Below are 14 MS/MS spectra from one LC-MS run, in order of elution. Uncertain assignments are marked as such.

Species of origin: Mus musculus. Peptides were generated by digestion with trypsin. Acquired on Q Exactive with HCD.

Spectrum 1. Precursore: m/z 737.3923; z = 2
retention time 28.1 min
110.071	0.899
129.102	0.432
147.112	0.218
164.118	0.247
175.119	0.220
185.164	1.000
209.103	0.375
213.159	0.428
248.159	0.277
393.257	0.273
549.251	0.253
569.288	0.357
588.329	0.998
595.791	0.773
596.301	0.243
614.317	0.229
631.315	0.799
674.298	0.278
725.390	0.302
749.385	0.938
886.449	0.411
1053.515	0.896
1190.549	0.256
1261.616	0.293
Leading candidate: VIAHGK(fo)DHPTAATK
Estimated confidence: 0.90
Other candidates: nothing close
Modifications: formylation on K6 | Matched intensity: 82% | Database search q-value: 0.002 | Order taken from the database: V1-I2, G5-D7, P9-A12
Fragment matches: {"110.07": "immonium H", "129.10": "y(1)-18", "147.11": "y(1)", "185.16": "a(2)", "209.10": "int. AH", "213.16": "b(2)", "248.16": "y(2)", "569.29": "b(11)-18^2+", "588.33": "y(6)", "595.79": "y(11)^2+", "631.32": "y(12)^2+", "725.39": "y(7)", "749.39": "b(7)", "886.45": "b(8)", "1053.52": "y(10)", "1261.62": "y(12)"}

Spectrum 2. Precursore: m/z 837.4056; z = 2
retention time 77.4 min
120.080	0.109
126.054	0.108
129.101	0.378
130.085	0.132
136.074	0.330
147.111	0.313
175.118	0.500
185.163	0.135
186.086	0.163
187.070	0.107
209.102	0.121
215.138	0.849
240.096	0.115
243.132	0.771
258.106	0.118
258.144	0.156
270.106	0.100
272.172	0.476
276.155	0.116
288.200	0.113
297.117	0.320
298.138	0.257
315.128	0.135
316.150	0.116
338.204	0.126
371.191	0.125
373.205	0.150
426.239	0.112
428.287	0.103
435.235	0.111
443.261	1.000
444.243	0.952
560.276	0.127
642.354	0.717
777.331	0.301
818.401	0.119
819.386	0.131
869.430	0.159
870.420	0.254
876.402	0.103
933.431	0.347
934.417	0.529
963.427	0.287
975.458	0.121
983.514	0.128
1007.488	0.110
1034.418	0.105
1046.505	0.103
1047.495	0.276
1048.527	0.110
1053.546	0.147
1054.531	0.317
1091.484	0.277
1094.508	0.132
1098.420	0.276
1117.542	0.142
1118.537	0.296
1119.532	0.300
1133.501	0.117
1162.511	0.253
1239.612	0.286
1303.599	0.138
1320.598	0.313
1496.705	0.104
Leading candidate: LEQGQAIDDLM(ox)PAQ(deam)K
Estimated confidence: 0.98
Other candidates: nothing close
Modifications: oxidation on M11 and deamidation on Q14 | Matched intensity: 45% | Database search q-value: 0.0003 | Taxon: Mus musculus | Order taken from the database: L1-E2, G4-Q5, D9-M11, P12-A13
Fragment matches: {"129.10": "y(1)-18", "130.09": "y(1)-17", "147.11": "y(1)", "215.14": "a(2)", "243.13": "b(2)", "258.14": "y(2)-18", "276.16": "y(2)", "297.12": "int. EQG-18", "298.14": "int. PAQ(deam)", "315.13": "int. EQG", "371.19": "b(3)", "444.24": "y(4)", "819.39": "y(7)", "870.42": "y(8)-64", "934.42": "y(8)", "1047.50": "y(9)", "1054.53": "y(10)-64", "1118.54": "y(10)", "1119.53": "y(10) 13C", "1239.61": "y(12)-64", "1303.60": "y(12)", "1496.71": "y(14)-64"}

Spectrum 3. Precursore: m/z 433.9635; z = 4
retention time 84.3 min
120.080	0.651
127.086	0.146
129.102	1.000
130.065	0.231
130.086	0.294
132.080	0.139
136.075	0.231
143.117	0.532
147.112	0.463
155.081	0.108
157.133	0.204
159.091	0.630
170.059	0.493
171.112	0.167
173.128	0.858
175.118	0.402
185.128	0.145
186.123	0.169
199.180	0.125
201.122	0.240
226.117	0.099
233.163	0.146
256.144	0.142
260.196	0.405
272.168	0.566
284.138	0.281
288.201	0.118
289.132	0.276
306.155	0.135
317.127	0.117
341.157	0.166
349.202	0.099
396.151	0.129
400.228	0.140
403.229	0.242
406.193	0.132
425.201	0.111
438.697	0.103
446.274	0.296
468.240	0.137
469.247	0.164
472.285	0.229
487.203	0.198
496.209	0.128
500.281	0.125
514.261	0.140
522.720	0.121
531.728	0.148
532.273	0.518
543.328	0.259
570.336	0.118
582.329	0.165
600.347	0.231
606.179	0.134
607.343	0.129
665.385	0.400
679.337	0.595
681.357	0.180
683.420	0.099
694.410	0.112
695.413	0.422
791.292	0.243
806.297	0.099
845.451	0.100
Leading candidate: GKC(triox)TTDHISAAGPWLK
Estimated confidence: 0.60
Other candidates: other (prob. 0.40)
Fragment matches: {"129.10": "y(1)-18", "130.09": "y(1)-17", "147.11": "y(1)", "159.09": "immonium W", "186.12": "b(2)", "226.12": "int. AGP", "260.20": "y(2)", "272.17": "y(4)^2+", "341.16": "int. GPW", "396.15": "b(7)^2+", "446.27": "y(3)", "487.20": "b(9)-18^2+", "496.21": "b(9)^2+", "522.72": "b(10)-18^2+", "531.73": "b(10)^2+", "543.33": "y(4)", "600.35": "y(5)", "791.29": "b(7)"}

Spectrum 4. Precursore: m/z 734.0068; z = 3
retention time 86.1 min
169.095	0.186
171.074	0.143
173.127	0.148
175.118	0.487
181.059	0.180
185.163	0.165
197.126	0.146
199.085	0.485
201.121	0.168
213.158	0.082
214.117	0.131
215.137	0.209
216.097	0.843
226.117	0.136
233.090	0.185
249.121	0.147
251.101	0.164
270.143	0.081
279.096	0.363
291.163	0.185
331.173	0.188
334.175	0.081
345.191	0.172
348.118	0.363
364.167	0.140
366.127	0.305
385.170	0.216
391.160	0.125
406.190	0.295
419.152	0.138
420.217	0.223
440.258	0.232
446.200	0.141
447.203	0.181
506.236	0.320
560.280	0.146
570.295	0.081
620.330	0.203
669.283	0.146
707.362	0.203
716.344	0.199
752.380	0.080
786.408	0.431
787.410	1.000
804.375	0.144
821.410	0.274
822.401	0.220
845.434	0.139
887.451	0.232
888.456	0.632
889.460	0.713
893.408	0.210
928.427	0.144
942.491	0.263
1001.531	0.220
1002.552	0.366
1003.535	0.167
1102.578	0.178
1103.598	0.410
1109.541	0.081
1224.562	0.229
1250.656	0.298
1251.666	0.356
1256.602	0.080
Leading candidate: GVSGDREEN(deam)SFSLNSSISSAR
Estimated confidence: 0.30
Other candidates: GVSGDREENSFSLN(deam)SSISSAR (prob. 0.30); GVSGDR(cit)EENSFSLNSSISSAR (prob. 0.10); other (prob. 0.30)
Fragment matches, taking the likeliest candidate: {"175.12": "y(1)", "226.12": "b(3)-18", "420.22": "y(4)", "620.33": "y(6)", "707.36": "y(7)", "804.38": "y(8)-17", "821.41": "y(8)"}

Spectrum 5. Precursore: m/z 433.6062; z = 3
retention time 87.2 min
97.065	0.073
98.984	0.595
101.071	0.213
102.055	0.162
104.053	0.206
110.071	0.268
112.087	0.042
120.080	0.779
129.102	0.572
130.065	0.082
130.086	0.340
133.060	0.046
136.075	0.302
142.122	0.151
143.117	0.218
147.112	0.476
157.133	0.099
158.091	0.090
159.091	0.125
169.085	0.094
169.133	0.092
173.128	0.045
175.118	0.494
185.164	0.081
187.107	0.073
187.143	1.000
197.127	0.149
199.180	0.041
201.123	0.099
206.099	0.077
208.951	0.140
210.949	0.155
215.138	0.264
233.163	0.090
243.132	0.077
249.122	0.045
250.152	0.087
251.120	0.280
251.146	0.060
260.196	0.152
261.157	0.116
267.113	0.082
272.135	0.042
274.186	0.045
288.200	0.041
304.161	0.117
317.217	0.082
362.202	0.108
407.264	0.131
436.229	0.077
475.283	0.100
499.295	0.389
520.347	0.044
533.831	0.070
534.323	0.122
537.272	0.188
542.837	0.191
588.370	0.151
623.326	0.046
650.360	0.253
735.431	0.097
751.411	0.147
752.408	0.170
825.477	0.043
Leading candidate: TIQDK(me)GILVGIK
Estimated confidence: 0.30
Other candidates: TIQD(me)KGILVGIK (prob. 0.05); other (prob. 0.65)
Fragment matches, taking the likeliest candidate: {"101.07": "immonium Q", "129.10": "y(1)-18", "130.09": "y(1)-17", "147.11": "y(1)", "187.14": "a(2)", "197.13": "b(2)-18", "215.14": "b(2)", "260.20": "y(2)", "317.22": "y(3)", "533.83": "y(10)-18^2+", "534.32": "y(10)-17^2+", "542.84": "y(10)^2+"}

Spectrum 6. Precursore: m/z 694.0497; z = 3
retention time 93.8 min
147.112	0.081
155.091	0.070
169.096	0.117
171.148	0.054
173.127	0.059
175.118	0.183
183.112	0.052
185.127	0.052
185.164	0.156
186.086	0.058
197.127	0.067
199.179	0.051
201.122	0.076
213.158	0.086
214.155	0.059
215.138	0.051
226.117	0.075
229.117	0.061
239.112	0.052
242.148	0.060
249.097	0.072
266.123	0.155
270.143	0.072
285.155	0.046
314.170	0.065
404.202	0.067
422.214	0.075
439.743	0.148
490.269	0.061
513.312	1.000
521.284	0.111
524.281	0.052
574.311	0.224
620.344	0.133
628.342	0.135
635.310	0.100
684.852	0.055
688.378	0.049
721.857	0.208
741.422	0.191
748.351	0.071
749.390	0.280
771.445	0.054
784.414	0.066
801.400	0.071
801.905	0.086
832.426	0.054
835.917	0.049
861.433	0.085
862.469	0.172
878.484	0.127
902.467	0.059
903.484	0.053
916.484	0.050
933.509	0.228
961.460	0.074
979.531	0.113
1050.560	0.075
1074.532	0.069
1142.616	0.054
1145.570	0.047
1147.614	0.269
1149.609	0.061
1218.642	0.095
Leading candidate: HQK(fo)VVEIAPATHLDPQLR
Estimated confidence: 0.90
Other candidates: nothing close
Modifications: formylation on K3 | Matched intensity: 71% | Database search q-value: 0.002 | Order taken from the database: H1-Q2, P15-L17
Fragment matches: {"169.10": "int. AP", "175.12": "y(1)", "185.13": "int. IA", "201.12": "int. VE-28", "214.16": "int. QL-28", "226.12": "int. PQ", "229.12": "int. VE", "239.11": "int. TH", "242.15": "int. QL", "249.10": "b(2)-17", "266.12": "b(2)", "270.14": "int. PAT", "285.16": "int. QK(fo)", "314.17": "int. EIA", "404.20": "b(3)-18", "422.21": "b(3)", "439.74": "y(7)^2+", "490.27": "y(8)^2+", "513.31": "y(4)", "521.28": "b(4)", "574.31": "y(10)^2+", "620.34": "b(5)", "628.34": "y(5)", "635.31": "int. PATHLD", "688.38": "parent-17^3+", "741.42": "y(6)", "749.39": "b(6)", "784.41": "b(14)^2+", "862.47": "b(7)", "878.48": "y(7)", "916.48": "b(8)-17", "933.51": "b(8)", "979.53": "y(8)", "1050.56": "y(9)", "1147.61": "y(10)", "1218.64": "y(11)"}

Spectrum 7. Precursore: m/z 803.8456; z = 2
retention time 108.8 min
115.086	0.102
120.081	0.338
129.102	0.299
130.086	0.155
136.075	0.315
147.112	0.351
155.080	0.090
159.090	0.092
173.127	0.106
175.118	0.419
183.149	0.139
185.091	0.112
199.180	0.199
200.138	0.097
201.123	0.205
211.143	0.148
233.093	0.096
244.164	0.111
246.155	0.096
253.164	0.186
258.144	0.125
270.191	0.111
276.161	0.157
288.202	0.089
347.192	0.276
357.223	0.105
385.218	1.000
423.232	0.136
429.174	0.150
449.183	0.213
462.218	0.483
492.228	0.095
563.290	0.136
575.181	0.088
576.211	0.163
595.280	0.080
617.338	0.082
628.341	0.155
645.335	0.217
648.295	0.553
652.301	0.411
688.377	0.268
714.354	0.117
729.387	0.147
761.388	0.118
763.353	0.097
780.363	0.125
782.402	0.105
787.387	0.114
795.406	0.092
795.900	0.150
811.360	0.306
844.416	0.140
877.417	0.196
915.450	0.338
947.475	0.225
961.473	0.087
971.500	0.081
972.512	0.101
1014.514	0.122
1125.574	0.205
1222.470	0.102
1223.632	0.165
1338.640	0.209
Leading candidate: DIRPYC(triox)YWDAEK
Estimated confidence: 0.90
Other candidates: nothing close
Modifications: trioxidation on C6 | Matched intensity: 39% | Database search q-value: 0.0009 | Taxon: Mus musculus | Order taken from the database: D1-R3, P4-Y5, A10-E11
Fragment matches: {"129.10": "y(1)-18", "130.09": "y(1)-17", "136.08": "immonium Y", "147.11": "y(1)", "159.09": "immonium W", "201.12": "a(2)", "258.14": "y(2)-18", "347.19": "y(3)", "357.22": "a(3)", "385.22": "b(3)", "462.22": "y(4)", "575.18": "int. PYC(triox)Y", "617.34": "a(5)", "645.34": "b(5)", "648.30": "y(5)", "811.36": "y(6)", "1222.47": "y(9)"}

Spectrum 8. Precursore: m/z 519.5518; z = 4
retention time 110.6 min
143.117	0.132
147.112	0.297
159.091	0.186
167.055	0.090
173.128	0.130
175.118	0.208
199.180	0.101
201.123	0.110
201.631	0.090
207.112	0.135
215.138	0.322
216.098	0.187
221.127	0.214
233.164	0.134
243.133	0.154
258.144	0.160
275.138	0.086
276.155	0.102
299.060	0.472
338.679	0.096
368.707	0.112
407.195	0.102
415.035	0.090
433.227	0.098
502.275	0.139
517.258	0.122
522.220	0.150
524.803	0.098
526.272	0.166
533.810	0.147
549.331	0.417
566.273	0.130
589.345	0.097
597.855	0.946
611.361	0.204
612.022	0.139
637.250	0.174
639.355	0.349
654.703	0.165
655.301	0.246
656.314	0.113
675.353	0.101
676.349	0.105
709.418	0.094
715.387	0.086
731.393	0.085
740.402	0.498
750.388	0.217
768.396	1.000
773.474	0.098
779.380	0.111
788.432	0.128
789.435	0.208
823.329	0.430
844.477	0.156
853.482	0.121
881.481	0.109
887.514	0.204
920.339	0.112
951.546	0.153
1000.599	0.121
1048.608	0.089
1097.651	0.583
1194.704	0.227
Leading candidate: IEGRPGASLPPLNLK(me)ELEK
Estimated confidence: 0.75
Other candidates: IEGRPGASLPPLNLKE(me)LEK (prob. 0.15); other (prob. 0.10)
Fragment matches, taking the likeliest candidate: {"147.11": "y(1)", "173.13": "int. SL-28", "201.12": "int. SL", "215.14": "a(2)", "216.10": "int. GAS", "243.13": "b(2)", "258.14": "y(2)-18", "276.16": "y(2)", "549.33": "y(9)^2+", "589.35": "y(10)-17^2+", "597.86": "y(10)^2+", "654.70": "y(18)^3+", "709.42": "int. PLNLK(me)E", "740.40": "a(8)", "750.39": "b(8)-18", "768.40": "b(8)", "773.47": "y(6)", "853.48": "a(9)", "881.48": "b(9)", "887.51": "y(7)", "1000.60": "y(8)", "1097.65": "y(9)", "1194.70": "y(10)"}

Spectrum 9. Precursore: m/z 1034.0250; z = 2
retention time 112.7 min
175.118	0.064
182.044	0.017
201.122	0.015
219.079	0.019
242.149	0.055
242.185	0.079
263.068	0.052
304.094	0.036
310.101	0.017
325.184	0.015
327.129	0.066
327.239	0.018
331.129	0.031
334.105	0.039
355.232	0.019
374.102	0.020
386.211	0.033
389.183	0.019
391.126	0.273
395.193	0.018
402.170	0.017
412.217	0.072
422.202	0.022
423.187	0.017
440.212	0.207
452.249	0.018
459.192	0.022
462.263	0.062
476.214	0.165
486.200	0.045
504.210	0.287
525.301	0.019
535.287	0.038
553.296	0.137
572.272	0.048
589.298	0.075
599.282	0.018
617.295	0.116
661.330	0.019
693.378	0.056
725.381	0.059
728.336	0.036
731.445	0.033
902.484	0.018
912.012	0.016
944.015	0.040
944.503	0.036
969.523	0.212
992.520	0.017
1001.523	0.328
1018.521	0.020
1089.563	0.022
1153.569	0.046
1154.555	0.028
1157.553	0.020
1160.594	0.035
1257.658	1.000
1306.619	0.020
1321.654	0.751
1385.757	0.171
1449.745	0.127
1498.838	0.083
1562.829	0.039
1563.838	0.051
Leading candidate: LKESYC(cam)QRQGVPMNSLR isolated at M+1
Estimated confidence: 0.35
Other candidates: other (prob. 0.65)
Fragment matches: {"175.12": "y(1)", "242.19": "b(2)", "617.30": "b(10)-17^2+", "1001.52": "y(9)"}

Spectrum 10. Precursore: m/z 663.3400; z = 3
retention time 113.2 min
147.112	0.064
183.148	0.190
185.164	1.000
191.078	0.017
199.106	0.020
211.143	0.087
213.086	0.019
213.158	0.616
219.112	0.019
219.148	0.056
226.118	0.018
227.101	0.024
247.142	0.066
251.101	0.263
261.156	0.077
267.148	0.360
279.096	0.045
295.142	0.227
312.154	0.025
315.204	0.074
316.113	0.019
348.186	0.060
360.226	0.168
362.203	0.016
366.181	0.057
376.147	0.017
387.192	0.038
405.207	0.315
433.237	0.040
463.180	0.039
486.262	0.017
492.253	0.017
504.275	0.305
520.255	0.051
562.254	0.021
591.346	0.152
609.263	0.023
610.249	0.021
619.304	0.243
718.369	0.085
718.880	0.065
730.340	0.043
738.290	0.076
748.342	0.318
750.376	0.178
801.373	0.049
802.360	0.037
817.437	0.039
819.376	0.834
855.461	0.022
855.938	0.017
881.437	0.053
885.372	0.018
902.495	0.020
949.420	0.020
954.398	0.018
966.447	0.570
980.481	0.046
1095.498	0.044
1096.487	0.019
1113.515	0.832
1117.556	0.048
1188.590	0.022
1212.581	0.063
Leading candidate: no reliable match

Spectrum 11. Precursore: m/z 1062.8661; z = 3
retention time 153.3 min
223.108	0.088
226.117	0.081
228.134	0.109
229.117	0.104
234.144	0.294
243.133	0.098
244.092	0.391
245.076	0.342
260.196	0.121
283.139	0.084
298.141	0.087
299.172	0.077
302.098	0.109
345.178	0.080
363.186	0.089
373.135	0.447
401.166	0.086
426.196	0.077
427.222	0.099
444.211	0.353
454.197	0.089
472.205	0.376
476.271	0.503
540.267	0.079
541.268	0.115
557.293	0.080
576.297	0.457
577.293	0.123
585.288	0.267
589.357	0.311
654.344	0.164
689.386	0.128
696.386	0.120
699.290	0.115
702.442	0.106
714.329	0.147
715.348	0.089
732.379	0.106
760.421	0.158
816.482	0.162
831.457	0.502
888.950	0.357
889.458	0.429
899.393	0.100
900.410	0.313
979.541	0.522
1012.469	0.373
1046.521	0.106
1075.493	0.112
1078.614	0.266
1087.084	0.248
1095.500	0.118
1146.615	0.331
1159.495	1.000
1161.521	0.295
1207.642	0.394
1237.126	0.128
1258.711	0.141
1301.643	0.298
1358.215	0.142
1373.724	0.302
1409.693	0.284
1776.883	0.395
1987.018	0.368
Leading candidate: AGDEVLEWN(deam)GKPLPGATNEEVYNIILESK
Estimated confidence: 0.65
Other candidates: AGDEVLEWNGKPLPGATN(deam)EEVYNIILESK (prob. 0.10); other (prob. 0.25)
Fragment matches, taking the likeliest candidate: {"226.12": "int. PGA", "228.13": "int. NI", "229.12": "int. EV", "234.14": "y(2)", "243.13": "int. LE", "244.09": "b(3)", "245.08": "int. DE", "302.10": "int. GDE", "345.18": "y(3)-18", "363.19": "y(3)", "373.14": "b(4)", "401.17": "int. GDEV", "444.21": "a(5)", "454.20": "b(5)-18", "472.21": "b(5)", "476.27": "y(4)", "557.29": "a(6)", "585.29": "b(6)", "589.36": "y(5)", "702.44": "y(6)", "714.33": "b(7)", "816.48": "y(7)", "888.95": "y(16)^2+", "889.46": "y(16)^2+ 13C", "900.41": "b(8)", "979.54": "y(8)", "1078.61": "y(9)", "1095.50": "b(21)-18^2+", "1207.64": "y(10)", "1237.13": "y(22)^2+", "1301.64": "y(23)^2+", "1358.22": "y(24)^2+", "1776.88": "y(16)", "1987.02": "y(18)"}

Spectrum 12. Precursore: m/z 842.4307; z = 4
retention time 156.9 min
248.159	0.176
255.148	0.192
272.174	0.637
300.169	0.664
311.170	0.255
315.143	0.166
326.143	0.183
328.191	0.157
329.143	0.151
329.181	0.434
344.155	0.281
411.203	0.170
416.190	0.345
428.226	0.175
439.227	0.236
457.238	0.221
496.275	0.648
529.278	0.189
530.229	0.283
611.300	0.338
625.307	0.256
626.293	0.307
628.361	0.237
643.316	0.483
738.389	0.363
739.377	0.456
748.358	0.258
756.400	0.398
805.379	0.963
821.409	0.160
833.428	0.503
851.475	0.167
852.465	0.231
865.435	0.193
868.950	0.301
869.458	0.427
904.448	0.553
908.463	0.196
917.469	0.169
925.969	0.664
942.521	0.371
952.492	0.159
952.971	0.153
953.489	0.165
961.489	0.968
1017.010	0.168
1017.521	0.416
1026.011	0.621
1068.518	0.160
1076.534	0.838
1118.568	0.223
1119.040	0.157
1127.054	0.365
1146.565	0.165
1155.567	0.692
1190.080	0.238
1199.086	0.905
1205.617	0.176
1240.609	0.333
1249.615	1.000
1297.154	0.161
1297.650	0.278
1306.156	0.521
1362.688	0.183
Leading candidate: EHQKNSSQRPGAGTMVLLQRELAQEDSLNK isolated at M+2
Estimated confidence: 0.35
Other candidates: other (prob. 0.65)
Fragment matches: {"625.31": "b(11)^2+", "643.32": "y(11)-17^2+", "805.38": "b(15)^2+", "904.45": "y(8)", "1017.52": "y(9)", "1146.57": "y(10)", "1249.62": "b(11)"}

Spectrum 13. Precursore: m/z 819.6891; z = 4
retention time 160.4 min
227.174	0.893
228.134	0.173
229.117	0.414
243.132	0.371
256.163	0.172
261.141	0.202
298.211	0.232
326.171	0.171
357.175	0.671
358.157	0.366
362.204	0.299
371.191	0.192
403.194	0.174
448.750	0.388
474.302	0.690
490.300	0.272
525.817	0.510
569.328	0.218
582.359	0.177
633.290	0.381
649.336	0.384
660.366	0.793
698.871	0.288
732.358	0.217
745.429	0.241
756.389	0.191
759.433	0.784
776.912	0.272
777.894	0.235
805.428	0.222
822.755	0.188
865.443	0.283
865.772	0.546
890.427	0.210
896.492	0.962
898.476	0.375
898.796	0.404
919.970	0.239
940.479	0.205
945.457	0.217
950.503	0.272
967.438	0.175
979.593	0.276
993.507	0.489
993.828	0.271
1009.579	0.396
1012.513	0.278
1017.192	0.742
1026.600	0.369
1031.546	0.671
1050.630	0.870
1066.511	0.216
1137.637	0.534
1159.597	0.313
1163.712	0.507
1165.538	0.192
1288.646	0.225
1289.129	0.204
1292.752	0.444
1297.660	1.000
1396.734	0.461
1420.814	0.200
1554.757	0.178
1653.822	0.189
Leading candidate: LIAEK(fo)VQAERPDTMLGVVC(cam)GALHVADVSLR
Estimated confidence: 0.80
Other candidates: other (prob. 0.20)
Fragment matches: {"227.17": "b(2)", "228.13": "int. VQ", "256.16": "int. K(fo)V", "298.21": "b(3)", "357.18": "int. AEK(fo)", "448.75": "y(8)^2+", "474.30": "y(4)", "569.33": "y(11)^2+", "649.34": "y(12)^2+", "660.37": "y(6)", "698.87": "y(13)^2+", "756.39": "b(21)^3+", "759.43": "y(7)", "776.91": "y(15)^2+", "822.76": "y(23)^3+", "865.44": "y(24)^3+", "865.77": "y(24)^3+ 13C", "896.49": "y(8)", "898.48": "y(25)^3+", "950.50": "y(26)^3+", "993.51": "y(27)^3+", "1009.58": "y(9)", "1017.19": "y(28)^3+", "1137.64": "y(11)", "1288.65": "y(24)-18^2+", "1297.66": "y(12)", "1396.73": "y(13)"}

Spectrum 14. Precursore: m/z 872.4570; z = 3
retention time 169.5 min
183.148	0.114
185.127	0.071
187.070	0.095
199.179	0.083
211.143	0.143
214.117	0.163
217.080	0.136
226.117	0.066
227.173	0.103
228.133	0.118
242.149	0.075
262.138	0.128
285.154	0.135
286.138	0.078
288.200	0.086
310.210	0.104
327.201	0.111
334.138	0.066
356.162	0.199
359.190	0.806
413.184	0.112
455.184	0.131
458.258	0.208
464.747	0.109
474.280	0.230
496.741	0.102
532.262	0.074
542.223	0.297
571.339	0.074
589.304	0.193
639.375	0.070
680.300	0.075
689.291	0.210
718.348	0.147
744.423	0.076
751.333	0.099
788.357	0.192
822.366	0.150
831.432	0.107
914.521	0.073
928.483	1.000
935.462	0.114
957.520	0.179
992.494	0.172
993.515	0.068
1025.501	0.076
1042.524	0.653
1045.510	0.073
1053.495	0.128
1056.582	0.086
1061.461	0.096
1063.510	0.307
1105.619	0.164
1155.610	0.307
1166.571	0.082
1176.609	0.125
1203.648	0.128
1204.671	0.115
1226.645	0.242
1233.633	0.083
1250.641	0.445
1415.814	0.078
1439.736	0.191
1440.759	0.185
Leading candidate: GPGQDPQAALGALGK(fo)ALNPLEDWLR
Estimated confidence: 0.90
Other candidates: nothing close
Modifications: formylation on K15 | Matched intensity: 51% | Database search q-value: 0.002 | Taxon: Mus musculus | Order taken from the database: G1-D5, P6-Q7, G11-A12, L24-R25
Fragment matches: {"183.15": "int. PL-28", "185.13": "int. AL", "211.14": "int. PL", "214.12": "int. GK(fo)", "226.12": "int. PQ", "228.13": "int. K(fo)A", "242.15": "int. ALG", "285.15": "int. GK(fo)A", "288.20": "y(2)", "327.20": "int. LGK(fo)", "455.18": "b(5)", "464.75": "y(7)^2+", "474.28": "y(3)", "589.30": "y(4)", "680.30": "b(7)", "718.35": "y(5)", "751.33": "b(8)", "822.37": "b(9)", "831.43": "y(6)", "928.48": "y(7)", "935.46": "b(10)", "1025.50": "y(8)-17", "1042.52": "y(8)", "1045.51": "b(12)-18", "1063.51": "b(12)", "1155.61": "y(9)", "1176.61": "b(13)", "1226.65": "y(10)", "1233.63": "b(14)", "1439.74": "y(12)"}